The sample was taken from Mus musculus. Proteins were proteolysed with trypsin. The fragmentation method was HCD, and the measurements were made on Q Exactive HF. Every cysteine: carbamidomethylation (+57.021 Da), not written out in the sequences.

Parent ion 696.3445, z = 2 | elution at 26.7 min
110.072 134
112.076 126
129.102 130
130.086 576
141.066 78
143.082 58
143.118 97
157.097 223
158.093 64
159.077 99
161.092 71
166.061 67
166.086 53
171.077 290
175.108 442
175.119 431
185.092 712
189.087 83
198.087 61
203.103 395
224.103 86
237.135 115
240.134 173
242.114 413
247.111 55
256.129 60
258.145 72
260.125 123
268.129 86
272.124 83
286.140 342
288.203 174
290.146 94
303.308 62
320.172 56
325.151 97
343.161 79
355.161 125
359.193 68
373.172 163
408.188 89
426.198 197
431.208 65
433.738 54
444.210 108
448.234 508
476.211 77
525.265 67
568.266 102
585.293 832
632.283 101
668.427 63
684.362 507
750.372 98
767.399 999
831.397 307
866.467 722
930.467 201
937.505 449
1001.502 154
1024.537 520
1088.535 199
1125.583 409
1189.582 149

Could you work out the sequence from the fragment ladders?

The precursor, m/z 696.3445 with charge state 2+, has neutral mass 1390.674 Da.

We read the y series from the C-terminus, starting from water plus a proton (19.018):
y1 175.119: +156.101 = R
y2 288.203: +113.084 = L/I
y3 448.234: +160.031 = C(+57.02)
y4 585.293: +137.059 = H
y5 684.362: +99.069 = V
y6 831.397: +147.035 = M(+15.99)
y7 930.467: +99.070 = V
y8 1001.502: +71.035 = A
y9 1088.535: +87.033 = S
y10 1189.582: +101.047 = T
Mass difference, last y ion to MH+: 202.10 = a mass that would fit T + T

Sequence with mass gaps: [202.10 Da]TSAVM[Oxidation]VHCLR. Mass does not tell L from I, so L stands for either.

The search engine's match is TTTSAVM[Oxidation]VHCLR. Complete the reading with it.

The gap of 202.10 is TT, calculated 202.095.
Its calculated mass is 1390.670 Da, and the precursor gives 1390.674.

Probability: 99%
Fragment assignments: immonium H at 110.072 | int SA-H2O at 141.066 | y1-NH3 at 158.093 | int SA at 159.077 | int TS-CO at 161.092 | int TS-H2O at 171.077 | a2 at 175.108 | y1 at 175.119 | b2-H2O at 185.092 | int TS at 189.087 | b2 at 203.103 | int VH at 237.135 | int SAV-H2O at 240.134 | int TSA-H2O at 242.114 | int VM[Oxidation] at 247.111 | int SAV at 258.145 | int TSA at 260.125 | b3-H2O at 286.140 | y2 at 288.203 | int TSAV at 359.193 | b4-H2O at 373.172 | y3-NH3 at 431.208 | b5-H2O at 444.210 | y3 at 448.234 | y4-NH3 at 568.266 | y4 at 585.293 | y5 at 684.362 | y6-CH4SO at 767.399 | y6 at 831.397 | y7-CH4SO at 866.467 | y7 at 930.467 | y8-CH4SO at 937.505 | y8 at 1001.502 | y9-CH4SO at 1024.537 | y9 at 1088.535 | y10-CH4SO at 1125.583 | y10 at 1189.582